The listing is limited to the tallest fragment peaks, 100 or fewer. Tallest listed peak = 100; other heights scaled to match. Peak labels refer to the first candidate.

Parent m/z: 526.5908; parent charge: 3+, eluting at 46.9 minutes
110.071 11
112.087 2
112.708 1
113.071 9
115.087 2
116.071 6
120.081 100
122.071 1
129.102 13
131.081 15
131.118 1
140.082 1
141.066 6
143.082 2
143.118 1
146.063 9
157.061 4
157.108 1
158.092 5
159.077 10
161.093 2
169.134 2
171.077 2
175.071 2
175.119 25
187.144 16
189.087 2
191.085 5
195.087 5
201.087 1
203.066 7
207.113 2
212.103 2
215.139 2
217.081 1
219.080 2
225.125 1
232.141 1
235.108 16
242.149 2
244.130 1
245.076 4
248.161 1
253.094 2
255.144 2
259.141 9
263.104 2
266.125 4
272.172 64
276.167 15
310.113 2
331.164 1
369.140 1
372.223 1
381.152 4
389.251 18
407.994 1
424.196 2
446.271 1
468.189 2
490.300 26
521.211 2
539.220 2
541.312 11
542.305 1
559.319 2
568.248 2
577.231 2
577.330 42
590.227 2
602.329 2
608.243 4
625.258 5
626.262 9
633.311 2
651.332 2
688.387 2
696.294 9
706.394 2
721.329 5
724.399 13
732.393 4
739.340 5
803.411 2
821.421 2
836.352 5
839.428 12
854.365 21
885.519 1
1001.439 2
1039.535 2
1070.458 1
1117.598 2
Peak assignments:
175.119  y1
276.167  y2
389.251  y3
490.300  y4
577.330  y5
724.399  y6
839.428  y7
1039.535  y9
159.077  b2
424.196  b5
539.220  b6
739.340  b8
854.365  b9
1001.439  b10
157.108  y1-H2O
158.092  y1-NH3
259.141  y2-NH3
372.223  y3-NH3
559.319  y5-H2O
706.394  y6-H2O
821.421  y7-H2O
141.066  b2-H2O
212.103  b3-H2O
521.211  b6-H2O
608.243  b7-H2O
721.329  b8-H2O
836.352  b9-H2O
1070.458  b11-H2O
131.081  a2
161.093  int. ST-CO
171.077  int. ST-H2O
175.071  int. DS-CO
187.144  int. TL-CO
189.087  int. ST
195.087  int. GH
203.066  int. DS
207.113  int. FS-CO
215.139  int. TL
235.108  int. FS
253.094  int. HD
263.104  int. DF
266.125  int. AGH
310.113  int. GHD
381.152  int. AGHD
110.071  immonium H
112.087  immonium R-NH3
120.081  immonium F
Call: GTAGHDSIDFSTLTR
Confidence: high, 99%
Other candidates: nothing close
Chemical formula: C66H104N20O25 | Intensity explained: 68% | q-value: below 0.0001 | Stretches of unproven order: G1-T2, A3-H5, S7-I8

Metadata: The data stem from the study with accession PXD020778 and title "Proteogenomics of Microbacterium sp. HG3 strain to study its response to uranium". The analysed material came from Microbacterium sp. Experimental condition: strain: HG3. The protein sample was treated with trypsin for digestion. The experiment used Q Exactive HF as its mass spectrometer.